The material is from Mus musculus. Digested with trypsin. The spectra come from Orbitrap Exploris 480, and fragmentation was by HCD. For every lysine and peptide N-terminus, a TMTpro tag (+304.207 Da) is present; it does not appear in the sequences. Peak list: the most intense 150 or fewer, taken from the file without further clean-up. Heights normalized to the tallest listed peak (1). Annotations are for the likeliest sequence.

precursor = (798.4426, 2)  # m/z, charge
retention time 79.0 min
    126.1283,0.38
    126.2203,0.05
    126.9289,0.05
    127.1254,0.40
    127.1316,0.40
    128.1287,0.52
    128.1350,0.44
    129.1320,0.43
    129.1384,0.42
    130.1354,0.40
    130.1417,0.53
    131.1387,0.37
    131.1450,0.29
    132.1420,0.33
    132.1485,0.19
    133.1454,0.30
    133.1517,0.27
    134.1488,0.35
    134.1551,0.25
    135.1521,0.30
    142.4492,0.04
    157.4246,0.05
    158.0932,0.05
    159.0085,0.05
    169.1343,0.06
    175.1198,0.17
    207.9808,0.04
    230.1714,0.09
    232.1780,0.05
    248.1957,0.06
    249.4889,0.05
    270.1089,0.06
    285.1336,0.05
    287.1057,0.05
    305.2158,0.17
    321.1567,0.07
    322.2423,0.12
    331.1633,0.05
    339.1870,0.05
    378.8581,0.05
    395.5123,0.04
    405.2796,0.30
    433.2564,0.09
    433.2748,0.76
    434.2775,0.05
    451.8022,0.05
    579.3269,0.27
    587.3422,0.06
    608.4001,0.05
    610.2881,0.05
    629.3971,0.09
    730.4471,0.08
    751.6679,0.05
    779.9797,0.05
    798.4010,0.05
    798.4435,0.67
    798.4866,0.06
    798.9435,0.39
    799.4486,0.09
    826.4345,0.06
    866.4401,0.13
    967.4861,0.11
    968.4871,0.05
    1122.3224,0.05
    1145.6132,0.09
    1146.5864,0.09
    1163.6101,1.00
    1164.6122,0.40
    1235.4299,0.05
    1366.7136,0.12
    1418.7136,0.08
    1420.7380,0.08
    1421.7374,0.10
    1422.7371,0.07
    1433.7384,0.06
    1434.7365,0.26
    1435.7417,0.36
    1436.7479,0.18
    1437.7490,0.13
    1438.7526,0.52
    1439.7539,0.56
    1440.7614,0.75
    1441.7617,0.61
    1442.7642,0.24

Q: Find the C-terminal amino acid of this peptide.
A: Arginine, i.e. R.

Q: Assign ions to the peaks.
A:
reporter 126.1283
reporter 127.1254
reporter 127.1316
reporter 128.1287
reporter 128.1350
reporter 129.1320
reporter 129.1384
reporter 130.1354
reporter 130.1417
reporter 131.1387
reporter 131.1450
reporter 132.1420
reporter 132.1485
reporter 133.1454
reporter 133.1517
reporter 134.1488
reporter 134.1551
reporter 135.1521
y1-NH3 158.0932
y1 175.1198
whole tag 305.2158
y2-NH3 321.1567
a1 405.2796
y3-H2O 433.2564
b1 433.2748
b1 isotope 434.2775
y5 579.3269
b3 629.3971
b4 730.4471
precursor++ 798.4435
precursor++ isotope 798.9435
precursor++ 2nd isotope 799.4486
y8 866.4401
y9 967.4861
y9 isotope 968.4871
b9 1145.6132
y11-NH3 1146.5864
y11 1163.6101
y11 isotope 1164.6122

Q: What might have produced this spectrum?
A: QPVTGTEGALYR - very strong

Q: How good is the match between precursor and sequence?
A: The theoretical m/z is 798.4393, which gives an error of +4.2 ppm.